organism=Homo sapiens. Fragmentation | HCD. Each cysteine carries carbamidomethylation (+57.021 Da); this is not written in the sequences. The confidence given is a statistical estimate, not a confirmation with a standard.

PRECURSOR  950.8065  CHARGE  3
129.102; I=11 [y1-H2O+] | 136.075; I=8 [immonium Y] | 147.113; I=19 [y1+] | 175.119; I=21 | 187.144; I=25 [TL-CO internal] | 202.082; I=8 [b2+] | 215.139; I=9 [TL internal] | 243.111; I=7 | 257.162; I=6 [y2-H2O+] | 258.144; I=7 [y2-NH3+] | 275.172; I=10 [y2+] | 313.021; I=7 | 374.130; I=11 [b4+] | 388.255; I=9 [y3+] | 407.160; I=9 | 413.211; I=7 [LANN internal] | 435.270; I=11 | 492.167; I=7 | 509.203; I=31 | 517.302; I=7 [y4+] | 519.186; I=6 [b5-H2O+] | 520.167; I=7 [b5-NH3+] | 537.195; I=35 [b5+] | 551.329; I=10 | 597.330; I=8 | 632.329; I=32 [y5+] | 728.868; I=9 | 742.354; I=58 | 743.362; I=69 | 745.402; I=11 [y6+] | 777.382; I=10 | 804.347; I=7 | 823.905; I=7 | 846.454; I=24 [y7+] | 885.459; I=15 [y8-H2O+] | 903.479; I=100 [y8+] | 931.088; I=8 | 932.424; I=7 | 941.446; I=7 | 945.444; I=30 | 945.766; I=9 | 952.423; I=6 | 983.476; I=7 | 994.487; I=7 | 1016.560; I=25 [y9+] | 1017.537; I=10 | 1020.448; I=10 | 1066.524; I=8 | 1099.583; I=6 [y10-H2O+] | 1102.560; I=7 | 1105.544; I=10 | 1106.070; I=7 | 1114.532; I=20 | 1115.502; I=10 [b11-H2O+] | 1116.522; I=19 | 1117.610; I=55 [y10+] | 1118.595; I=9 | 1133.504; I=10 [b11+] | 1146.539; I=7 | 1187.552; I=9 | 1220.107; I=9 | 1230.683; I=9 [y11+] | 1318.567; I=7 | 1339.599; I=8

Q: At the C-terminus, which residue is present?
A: It is lysine (K).

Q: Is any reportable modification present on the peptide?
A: No, there is none to report.

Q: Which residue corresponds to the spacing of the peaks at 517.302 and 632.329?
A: The gap equals 115.027 and corresponds to aspartate (D), which has a residue mass of 115.027.

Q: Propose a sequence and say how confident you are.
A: NSDGYPDSLALANNSTLTIGTIDEIQK
How sure: 0.99
Other contenders: none

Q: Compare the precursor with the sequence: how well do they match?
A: Calculation gives m/z 950.8050, hence an error of +1.6 ppm.